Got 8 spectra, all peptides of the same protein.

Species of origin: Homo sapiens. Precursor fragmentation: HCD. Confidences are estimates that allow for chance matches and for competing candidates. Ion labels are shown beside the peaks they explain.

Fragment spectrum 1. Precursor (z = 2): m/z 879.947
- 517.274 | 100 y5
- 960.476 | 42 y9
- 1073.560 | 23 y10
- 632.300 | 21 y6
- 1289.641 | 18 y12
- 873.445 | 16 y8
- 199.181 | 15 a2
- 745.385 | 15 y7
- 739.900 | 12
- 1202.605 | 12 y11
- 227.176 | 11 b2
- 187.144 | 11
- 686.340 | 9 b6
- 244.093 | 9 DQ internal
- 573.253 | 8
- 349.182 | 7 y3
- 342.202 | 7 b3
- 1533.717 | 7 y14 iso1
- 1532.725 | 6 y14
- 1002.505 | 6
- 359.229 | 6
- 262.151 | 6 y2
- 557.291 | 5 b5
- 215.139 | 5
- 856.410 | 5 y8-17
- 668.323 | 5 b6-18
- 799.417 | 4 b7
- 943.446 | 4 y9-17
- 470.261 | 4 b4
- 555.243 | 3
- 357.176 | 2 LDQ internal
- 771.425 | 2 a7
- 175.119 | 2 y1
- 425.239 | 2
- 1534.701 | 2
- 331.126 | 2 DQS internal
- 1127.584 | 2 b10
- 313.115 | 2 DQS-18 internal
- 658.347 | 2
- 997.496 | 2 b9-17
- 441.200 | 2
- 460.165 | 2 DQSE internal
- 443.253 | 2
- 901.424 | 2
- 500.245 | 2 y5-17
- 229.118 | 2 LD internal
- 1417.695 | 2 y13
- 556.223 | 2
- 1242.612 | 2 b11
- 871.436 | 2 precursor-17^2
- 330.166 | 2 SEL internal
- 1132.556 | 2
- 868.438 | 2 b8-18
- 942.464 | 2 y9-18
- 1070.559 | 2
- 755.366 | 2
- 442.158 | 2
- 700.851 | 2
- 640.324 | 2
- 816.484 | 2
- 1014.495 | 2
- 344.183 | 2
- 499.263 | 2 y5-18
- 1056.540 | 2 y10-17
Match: LLDQSELSQLDPASSR
Confidence: 0.99

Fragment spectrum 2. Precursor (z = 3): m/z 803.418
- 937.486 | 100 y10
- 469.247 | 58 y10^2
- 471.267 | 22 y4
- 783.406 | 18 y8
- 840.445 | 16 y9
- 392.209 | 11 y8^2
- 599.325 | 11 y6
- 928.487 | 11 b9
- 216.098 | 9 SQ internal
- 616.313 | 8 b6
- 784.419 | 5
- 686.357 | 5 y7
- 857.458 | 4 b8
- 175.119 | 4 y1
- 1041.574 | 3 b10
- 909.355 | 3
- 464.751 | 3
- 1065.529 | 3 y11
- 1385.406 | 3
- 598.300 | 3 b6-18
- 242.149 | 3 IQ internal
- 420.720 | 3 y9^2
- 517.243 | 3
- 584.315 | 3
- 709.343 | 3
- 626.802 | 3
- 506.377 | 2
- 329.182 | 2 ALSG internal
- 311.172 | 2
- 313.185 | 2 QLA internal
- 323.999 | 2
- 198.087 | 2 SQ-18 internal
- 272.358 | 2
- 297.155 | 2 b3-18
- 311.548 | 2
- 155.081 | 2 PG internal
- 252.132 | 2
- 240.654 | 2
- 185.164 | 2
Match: VSQGMIQLALSGASQPGPSGAPAQR
Confidence: 0.99

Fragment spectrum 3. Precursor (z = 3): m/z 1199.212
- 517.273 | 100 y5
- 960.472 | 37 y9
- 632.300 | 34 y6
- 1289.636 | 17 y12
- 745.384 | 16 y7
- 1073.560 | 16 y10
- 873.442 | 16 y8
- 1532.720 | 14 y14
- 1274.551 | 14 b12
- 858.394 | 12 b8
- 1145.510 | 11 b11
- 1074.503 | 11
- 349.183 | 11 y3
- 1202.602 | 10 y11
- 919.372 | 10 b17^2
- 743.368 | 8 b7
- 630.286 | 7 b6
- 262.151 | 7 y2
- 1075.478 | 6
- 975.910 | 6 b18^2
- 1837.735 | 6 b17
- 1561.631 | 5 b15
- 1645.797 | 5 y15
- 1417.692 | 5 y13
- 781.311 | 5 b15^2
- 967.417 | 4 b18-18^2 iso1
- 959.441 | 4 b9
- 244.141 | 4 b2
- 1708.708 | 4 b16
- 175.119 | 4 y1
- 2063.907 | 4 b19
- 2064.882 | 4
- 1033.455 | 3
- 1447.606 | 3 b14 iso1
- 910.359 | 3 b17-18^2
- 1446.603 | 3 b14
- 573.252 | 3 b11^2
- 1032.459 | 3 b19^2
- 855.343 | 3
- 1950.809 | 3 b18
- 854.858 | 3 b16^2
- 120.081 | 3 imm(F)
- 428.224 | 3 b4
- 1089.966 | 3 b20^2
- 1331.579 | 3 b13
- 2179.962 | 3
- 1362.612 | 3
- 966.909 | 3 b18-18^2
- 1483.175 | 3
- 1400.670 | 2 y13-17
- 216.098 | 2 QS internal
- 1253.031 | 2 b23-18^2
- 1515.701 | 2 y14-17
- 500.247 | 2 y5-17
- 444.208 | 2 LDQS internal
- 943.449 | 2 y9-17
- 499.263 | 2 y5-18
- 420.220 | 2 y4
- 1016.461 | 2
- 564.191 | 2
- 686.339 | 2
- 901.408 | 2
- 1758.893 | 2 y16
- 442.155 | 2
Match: RSPSSDLDTDAEGDDFELLDQSELSQLDPASSR
Confidence: 0.99

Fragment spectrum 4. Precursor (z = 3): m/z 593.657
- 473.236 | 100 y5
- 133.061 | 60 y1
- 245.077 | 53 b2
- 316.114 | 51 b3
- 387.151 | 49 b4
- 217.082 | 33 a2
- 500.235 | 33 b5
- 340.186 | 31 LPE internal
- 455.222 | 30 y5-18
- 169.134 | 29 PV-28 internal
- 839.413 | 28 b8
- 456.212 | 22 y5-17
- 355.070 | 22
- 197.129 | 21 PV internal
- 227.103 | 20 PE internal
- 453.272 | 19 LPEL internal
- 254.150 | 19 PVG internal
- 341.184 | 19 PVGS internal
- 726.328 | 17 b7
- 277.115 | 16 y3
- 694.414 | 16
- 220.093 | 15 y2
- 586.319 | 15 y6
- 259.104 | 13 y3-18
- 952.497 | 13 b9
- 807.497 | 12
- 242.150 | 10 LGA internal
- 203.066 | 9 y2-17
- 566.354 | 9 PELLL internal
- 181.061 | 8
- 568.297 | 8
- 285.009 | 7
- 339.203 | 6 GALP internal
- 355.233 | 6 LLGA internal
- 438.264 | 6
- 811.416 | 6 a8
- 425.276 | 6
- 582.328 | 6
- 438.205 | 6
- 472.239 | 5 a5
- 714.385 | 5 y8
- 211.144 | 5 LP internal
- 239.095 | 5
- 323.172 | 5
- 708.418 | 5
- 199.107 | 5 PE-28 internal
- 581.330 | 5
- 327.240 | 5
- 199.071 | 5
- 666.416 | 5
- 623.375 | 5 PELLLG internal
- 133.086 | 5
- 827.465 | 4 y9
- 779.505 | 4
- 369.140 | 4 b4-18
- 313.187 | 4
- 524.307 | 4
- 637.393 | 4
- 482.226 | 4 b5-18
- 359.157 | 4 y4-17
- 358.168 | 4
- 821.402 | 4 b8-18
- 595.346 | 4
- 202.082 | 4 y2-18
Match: DEAALPELLLGALPVGSN
Confidence: 0.99

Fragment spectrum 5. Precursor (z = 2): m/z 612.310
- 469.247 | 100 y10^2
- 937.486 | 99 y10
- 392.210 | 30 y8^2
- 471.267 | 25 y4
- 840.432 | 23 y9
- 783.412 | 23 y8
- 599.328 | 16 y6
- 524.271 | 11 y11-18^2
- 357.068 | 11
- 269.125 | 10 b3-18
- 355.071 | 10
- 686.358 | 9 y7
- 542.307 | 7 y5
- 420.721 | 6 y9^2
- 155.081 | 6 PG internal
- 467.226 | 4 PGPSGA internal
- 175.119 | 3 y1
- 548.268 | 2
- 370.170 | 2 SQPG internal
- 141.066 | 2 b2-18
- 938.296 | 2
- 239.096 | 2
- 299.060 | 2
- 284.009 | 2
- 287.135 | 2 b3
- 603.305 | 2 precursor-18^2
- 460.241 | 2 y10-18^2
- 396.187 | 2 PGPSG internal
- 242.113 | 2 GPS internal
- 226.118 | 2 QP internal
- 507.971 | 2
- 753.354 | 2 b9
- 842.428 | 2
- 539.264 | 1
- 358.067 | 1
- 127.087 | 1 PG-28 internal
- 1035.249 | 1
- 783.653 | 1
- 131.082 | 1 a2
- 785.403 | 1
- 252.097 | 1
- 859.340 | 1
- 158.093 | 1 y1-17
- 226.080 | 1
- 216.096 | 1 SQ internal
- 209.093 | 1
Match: ASQPGPSGAPAQR
Confidence: 0.99

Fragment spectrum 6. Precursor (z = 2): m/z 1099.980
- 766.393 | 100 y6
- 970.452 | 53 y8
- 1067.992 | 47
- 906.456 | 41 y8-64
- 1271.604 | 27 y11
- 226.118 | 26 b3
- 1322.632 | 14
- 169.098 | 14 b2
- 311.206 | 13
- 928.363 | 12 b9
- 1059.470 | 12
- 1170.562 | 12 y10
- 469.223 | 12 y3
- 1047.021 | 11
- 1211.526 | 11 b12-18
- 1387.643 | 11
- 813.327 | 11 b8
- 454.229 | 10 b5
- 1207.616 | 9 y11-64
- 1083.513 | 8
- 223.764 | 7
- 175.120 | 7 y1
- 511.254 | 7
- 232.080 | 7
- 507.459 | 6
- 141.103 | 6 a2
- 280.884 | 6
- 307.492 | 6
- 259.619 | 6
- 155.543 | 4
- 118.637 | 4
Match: PAGLDDEDDTSIGM[Oxidation]PSLMYR
Confidence: 0.99

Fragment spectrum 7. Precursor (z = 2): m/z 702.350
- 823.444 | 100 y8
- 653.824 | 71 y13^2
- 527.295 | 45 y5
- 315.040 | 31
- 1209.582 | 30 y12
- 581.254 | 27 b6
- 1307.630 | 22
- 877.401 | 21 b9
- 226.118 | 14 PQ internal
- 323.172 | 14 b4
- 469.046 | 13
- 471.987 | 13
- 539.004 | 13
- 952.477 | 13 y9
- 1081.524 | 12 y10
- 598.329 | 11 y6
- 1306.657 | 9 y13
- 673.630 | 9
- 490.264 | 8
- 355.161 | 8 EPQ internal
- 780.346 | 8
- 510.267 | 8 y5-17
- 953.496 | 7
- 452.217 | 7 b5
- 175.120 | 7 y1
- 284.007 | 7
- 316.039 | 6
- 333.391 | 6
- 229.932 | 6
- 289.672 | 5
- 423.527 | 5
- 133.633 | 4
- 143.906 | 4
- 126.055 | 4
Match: PPGAEEPQAPPASR
Confidence: 0.99

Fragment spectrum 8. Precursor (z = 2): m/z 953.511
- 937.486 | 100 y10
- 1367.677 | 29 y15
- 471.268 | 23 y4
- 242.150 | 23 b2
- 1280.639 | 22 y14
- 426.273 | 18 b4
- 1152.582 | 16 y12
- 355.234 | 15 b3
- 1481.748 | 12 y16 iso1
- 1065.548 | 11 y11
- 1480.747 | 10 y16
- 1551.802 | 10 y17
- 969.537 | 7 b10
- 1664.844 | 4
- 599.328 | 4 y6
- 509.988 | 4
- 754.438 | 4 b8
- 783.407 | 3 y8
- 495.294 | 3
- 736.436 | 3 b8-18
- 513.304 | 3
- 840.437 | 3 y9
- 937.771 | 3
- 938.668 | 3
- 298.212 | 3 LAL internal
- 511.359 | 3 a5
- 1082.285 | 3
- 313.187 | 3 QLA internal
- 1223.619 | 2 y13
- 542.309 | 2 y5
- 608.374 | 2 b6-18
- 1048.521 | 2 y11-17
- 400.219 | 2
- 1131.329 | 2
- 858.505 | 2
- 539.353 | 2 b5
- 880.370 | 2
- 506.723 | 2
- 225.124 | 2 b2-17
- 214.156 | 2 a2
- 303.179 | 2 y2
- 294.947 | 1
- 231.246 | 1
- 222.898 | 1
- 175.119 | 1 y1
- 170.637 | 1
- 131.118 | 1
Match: IQLALSGASQPGPSGAPAQR
Confidence: 0.99

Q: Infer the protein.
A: Reticulophagy regulator 3 (RETREG3, Q86VR2).

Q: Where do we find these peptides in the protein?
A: PAGLDDEDDTSIGMPSLMYR (340-359), PPGAEEPQAPPASR (361-374), DEAALPELLLGALPVGSN (375-392), VSQGMIQLALSGASQPGPSGAPAQR (401-425), IQLALSGASQPGPSGAPAQR (406-425), ASQPGPSGAPAQR (413-425), RSPSSDLDTDAEGDDFELLDQSELSQLDPASSR (432-464), LLDQSELSQLDPASSR (449-464).

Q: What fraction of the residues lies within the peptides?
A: Coverage 24% (110/466 residues).